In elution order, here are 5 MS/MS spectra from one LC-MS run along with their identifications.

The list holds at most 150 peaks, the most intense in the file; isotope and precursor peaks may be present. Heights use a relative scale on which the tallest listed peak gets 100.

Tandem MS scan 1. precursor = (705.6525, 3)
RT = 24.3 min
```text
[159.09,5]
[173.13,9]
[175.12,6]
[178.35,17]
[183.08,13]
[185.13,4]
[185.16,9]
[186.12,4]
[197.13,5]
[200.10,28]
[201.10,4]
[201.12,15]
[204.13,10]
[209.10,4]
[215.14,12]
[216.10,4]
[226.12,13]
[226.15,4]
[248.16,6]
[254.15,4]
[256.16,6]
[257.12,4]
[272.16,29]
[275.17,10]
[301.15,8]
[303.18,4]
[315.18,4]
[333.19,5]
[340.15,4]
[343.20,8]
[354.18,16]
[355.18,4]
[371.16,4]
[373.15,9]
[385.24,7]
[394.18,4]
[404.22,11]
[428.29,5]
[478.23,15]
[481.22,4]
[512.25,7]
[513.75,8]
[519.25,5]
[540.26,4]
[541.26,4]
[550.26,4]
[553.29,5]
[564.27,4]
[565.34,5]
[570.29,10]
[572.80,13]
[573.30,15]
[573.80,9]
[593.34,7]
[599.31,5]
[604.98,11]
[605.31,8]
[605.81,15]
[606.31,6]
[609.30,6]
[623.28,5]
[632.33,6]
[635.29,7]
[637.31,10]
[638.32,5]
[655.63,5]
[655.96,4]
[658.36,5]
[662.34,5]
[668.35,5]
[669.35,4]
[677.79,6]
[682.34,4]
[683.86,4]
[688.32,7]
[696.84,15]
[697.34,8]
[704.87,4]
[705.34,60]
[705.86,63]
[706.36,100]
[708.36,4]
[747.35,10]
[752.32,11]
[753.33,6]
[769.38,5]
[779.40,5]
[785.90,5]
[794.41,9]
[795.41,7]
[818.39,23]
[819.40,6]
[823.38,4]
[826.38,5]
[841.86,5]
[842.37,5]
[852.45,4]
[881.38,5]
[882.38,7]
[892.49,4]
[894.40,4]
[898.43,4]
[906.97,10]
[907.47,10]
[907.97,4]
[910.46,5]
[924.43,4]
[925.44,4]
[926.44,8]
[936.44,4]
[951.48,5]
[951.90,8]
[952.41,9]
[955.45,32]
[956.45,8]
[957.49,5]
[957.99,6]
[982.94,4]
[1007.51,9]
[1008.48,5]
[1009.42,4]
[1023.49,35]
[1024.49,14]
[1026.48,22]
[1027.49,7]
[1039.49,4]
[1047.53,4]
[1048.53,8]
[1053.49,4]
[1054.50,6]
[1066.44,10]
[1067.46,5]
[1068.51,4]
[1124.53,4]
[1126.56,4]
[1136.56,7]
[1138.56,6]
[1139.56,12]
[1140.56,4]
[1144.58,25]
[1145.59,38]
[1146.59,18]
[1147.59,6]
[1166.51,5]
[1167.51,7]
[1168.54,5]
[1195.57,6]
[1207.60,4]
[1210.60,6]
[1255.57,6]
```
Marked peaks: y1 (175.12) | a2 (185.16) | y5 (635.29) | y11^2 (677.79) | y14^2 (841.86) | y14^2 13C (842.37) | y7 (894.40) | y16^2 (951.90) | y8 (1009.42) | y9 (1066.44)
Putative peptide: VLGYNVDC[+57.0215]KGDC[+57.0215]VAQC[+57.0215]TR, probability 0.90
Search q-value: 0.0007

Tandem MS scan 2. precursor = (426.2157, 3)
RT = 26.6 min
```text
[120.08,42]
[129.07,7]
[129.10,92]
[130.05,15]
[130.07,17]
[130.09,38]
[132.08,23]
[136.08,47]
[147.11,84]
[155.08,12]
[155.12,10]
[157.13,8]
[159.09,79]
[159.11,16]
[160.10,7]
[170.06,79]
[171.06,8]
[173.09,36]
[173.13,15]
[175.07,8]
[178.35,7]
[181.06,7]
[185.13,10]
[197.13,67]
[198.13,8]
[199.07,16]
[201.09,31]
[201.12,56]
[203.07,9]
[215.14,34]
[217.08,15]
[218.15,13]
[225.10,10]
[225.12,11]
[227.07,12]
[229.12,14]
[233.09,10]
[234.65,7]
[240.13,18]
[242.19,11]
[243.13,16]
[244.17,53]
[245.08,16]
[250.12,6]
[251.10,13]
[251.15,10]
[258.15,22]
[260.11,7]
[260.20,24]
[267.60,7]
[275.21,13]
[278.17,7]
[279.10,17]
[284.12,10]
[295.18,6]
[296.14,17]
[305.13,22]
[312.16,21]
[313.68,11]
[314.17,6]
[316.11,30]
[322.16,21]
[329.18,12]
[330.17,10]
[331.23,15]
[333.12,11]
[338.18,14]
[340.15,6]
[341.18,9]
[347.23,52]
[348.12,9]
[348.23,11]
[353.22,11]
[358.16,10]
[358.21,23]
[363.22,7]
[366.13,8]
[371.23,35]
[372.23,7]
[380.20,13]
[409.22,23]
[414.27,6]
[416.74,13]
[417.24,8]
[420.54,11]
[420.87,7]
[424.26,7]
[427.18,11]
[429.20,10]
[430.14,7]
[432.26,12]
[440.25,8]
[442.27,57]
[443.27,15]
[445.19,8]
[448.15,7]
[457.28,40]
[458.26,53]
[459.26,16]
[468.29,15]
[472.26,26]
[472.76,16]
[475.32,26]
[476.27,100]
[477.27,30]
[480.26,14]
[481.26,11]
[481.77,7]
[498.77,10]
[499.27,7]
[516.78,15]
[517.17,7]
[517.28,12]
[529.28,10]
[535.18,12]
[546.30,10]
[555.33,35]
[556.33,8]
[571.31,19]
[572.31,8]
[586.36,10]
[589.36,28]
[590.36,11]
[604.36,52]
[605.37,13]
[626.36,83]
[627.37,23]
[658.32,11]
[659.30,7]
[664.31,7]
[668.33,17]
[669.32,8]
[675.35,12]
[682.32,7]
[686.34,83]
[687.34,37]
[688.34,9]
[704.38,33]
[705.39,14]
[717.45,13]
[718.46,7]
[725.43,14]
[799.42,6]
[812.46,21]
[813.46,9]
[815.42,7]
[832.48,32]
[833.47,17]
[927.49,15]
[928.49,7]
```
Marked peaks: y1-H2O (129.10) | y1-NH3 (130.09) | immonium Y (136.08) | y1 (147.11) | immonium W (159.09) | immonium W 13C (160.10) | y2-NH3 (201.12) | y2 (218.15) | y4^2 (234.65) | SVA-H2O internal (240.13) | SVA internal (258.15) | y5^2 (278.17) | ASH internal (296.14) | y6^2 (313.68) | a2 (322.16) | y3 (331.23) | SHL internal (338.18) | YDS-H2O internal (348.12) | y7^2 (363.22) | YDS internal (366.13) | ASHL internal (409.22) | precursor-NH3^3 (420.54) | precursor-NH3^3 13C (420.87) | y4 (468.29) | y5 (555.33) | y5 13C (556.33) | y6 (626.36) | y6 13C (627.37) | y7 (725.43) | y8 (812.46) | y8 13C (813.46) | y9 (927.49) | y9 13C (928.49)
Putative peptide: WYDSVASHLAK, probability 0.99
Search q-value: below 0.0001
Probable second peptide in the scan: KFGVNEFVNPK [z=3] - y2 (244.17) | y3 (358.21) | b4 (432.26) | y4 (457.28) | b5 (546.30) | b6 (675.35)

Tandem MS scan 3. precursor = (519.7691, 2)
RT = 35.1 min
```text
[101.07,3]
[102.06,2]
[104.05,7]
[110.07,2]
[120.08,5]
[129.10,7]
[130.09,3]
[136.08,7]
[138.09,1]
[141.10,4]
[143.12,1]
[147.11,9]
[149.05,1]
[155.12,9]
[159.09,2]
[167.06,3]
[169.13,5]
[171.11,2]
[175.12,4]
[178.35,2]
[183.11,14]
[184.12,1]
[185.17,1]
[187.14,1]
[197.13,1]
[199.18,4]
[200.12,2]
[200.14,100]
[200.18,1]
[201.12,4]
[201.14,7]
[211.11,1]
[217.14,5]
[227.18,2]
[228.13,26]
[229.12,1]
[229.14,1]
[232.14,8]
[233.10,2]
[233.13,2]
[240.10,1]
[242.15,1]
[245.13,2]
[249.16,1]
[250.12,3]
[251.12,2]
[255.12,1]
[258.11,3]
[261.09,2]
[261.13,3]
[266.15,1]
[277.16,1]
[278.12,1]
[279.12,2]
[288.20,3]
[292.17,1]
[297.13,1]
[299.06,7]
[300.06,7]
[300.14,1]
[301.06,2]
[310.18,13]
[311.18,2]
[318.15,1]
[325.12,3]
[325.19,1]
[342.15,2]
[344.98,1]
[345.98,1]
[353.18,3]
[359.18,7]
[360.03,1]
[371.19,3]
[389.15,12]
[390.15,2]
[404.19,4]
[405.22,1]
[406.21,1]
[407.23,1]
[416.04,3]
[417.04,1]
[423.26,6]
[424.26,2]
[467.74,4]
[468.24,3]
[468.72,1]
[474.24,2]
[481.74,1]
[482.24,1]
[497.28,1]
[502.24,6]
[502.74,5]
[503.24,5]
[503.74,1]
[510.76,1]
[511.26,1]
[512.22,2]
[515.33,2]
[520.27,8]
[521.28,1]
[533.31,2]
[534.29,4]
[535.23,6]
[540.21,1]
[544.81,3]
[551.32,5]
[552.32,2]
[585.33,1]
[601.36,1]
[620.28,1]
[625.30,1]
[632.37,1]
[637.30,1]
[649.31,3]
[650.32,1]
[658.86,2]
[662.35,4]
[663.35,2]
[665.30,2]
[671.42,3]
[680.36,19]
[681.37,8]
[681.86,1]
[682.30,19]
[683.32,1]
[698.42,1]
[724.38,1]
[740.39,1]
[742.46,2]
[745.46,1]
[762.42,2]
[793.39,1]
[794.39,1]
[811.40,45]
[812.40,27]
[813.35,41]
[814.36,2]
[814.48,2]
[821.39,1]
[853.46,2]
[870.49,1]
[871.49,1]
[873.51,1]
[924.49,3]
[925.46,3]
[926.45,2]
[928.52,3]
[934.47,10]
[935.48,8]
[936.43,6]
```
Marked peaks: immonium Q (101.07) | immonium E (102.06) | immonium M (104.05) | y1-H2O (129.10) | y1-NH3 (130.09) | immonium Y (136.08) | y1 (147.11) | a2 (200.14) | a2 13C (201.14) | b2-NH3 (211.11) | LM-CO internal (217.14) | b2 (228.13) | b2 13C (229.14) | ME-CO internal (233.10) | EQ-H2O internal (240.10) | QL internal (242.15) | LM internal (245.13) | LY-CO internal (249.16) | EQ internal (258.11) | ME internal (261.09) | LY internal (277.16) | y2-H2O (292.17) | y2 (310.18) | y2 13C (311.18) | b3-NH3 (342.15) | EQL-H2O internal (353.18) | b3 (359.18) | EQL internal (371.19) | MEQ internal (389.15) | MEQ internal 13C (390.15) | y6^2 (406.21) | y3 (423.26) | y3 13C (424.26) | LMEQ internal (502.24) | y4-H2O (533.31) | y4 (551.32) | y4 13C (552.32) | y5-H2O (662.35) | y5-H2O 13C (663.35) | y5 (680.36) | y5 13C (681.37) | y6-H2O (793.39) | y6-NH3 (794.39) | y6 (811.40) | y6 13C (812.40) | y7 (924.49)
Putative peptide: NLMEQLYK, probability 0.99
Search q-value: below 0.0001

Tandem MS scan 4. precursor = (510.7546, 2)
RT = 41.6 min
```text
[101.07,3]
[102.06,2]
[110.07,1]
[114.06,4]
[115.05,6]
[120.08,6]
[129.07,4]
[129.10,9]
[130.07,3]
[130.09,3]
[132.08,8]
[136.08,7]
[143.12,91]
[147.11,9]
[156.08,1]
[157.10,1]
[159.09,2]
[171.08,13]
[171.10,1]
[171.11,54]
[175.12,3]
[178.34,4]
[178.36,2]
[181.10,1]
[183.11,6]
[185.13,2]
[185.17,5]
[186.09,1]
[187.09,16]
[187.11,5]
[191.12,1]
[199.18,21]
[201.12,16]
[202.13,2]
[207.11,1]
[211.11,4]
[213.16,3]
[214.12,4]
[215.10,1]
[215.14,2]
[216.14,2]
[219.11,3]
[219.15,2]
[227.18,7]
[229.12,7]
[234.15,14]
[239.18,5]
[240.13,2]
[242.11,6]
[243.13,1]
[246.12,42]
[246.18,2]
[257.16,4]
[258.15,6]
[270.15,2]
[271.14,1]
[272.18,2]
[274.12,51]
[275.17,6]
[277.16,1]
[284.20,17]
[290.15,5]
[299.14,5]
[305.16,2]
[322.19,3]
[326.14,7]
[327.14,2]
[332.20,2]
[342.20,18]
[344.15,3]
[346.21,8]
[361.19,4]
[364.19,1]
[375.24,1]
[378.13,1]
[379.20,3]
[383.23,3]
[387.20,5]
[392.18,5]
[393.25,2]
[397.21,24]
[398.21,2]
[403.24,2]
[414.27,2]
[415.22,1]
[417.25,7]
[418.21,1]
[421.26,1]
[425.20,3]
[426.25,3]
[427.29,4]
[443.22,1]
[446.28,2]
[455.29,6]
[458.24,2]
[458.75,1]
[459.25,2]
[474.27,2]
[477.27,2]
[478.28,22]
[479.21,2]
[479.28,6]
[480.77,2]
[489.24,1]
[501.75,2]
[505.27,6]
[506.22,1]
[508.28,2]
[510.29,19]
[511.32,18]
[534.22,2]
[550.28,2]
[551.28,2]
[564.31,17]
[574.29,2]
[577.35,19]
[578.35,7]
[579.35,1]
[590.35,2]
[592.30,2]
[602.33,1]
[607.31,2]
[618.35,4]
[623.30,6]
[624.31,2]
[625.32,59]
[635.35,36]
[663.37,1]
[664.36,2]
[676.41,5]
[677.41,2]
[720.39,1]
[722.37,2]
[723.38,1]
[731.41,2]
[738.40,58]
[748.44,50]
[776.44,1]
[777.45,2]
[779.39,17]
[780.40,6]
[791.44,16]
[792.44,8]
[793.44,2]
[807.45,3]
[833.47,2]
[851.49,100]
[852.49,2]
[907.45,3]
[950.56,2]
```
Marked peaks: b1 (114.06) | immonium F (120.08) | y1-H2O (129.10) | y1-NH3 (130.09) | y1 (147.11) | b2 (171.08) | a3 (214.12) | b3 (242.11) | y2 (246.18) | a4 (271.14) | b4 (299.14) | y3-H2O (375.24) | y3 (393.25) | precursor-H2O^2 (501.75) | y4 (508.28) | y5 (623.30) | y5 13C (624.31) | y6 (722.37) | y6 13C (723.38) | y7 (779.39) | y7 13C (780.40) | y9 (907.45)
Putative peptide: [+42.0106]-AGAGVDDFVK, probability 0.90
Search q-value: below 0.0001
Probable second peptide in the scan: EVDVVGVFR [z=2] - y1 (175.12) | b2 (229.12) | y2 (322.19) | b3 (344.15) | y3 (421.26) | b4 (443.22) | y4 (478.28) | y5 (577.35) | y6 (676.41) | y7 (791.44)

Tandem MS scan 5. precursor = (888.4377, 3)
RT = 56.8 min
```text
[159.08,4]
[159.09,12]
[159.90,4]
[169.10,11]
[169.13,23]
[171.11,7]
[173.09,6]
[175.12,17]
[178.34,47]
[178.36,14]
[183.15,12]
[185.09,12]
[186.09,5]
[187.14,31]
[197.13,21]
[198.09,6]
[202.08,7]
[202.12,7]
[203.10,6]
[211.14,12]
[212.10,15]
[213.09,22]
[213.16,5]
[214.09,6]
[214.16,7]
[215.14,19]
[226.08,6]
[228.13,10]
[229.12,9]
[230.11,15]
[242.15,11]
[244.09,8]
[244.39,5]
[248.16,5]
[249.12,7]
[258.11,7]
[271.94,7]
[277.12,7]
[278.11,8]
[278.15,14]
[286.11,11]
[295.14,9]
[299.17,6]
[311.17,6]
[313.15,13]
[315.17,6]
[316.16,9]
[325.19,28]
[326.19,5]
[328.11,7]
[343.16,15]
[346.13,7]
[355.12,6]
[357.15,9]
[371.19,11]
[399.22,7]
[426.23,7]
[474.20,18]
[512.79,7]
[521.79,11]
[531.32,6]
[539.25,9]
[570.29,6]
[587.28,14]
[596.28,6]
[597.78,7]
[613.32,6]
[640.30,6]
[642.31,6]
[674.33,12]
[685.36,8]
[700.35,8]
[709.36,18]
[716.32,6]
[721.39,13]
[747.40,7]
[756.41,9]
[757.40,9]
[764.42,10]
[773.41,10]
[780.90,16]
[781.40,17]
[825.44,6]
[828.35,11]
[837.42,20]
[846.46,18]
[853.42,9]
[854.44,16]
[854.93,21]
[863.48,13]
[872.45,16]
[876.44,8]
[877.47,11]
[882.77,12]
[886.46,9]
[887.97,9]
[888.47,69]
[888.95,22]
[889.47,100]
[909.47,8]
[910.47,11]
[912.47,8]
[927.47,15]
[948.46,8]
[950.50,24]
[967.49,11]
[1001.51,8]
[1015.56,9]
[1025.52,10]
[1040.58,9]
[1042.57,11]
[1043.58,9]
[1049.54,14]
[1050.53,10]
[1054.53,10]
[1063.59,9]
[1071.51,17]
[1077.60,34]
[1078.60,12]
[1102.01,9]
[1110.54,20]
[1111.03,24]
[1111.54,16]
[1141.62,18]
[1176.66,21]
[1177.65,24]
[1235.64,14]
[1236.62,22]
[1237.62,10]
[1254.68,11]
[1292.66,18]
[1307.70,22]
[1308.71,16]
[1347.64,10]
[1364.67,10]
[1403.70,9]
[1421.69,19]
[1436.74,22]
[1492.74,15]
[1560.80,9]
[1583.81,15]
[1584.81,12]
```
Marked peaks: a2 (202.12) | b2-H2O (212.10) | b2-NH3 (213.09) | b2-NH3 13C (214.09) | b2 (230.11) | y2 (248.16) | b3-H2O (313.15) | b4-H2O (426.23) | y7 (721.39) | b8-H2O (828.35) | y8 (877.47) | precursor-NH3^3 (882.77) | y16^2 (909.47) | y10 (1077.60) | y10 13C (1078.60) | y20-NH3^2 (1102.01) | y20^2 (1110.54) | y11 (1176.66) | y12 (1307.70) | y12 13C (1308.71) | y13 (1436.74) | y14 (1583.81) | y14 13C (1584.81)
Putative peptide: QTTIGTEDSFFEMVSIRPGGVYTK, probability 0.90
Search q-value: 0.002

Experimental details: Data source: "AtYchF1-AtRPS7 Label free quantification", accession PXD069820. Species: Arabidopsis thaliana. Label-free proteomics of Arabidopsis seedlings overexpressing AtYchF1 or AtRPS7 in their respective knockdown mutant backgrounds. Lines expressing interaction-deficient mutant forms are included to assess the functional significance of the YchF1–RPS7 interaction, with Columbia wild type as a control. Proteolytic enzyme: trypsin. These are HCD spectra acquired on Orbitrap Fusion Lumos.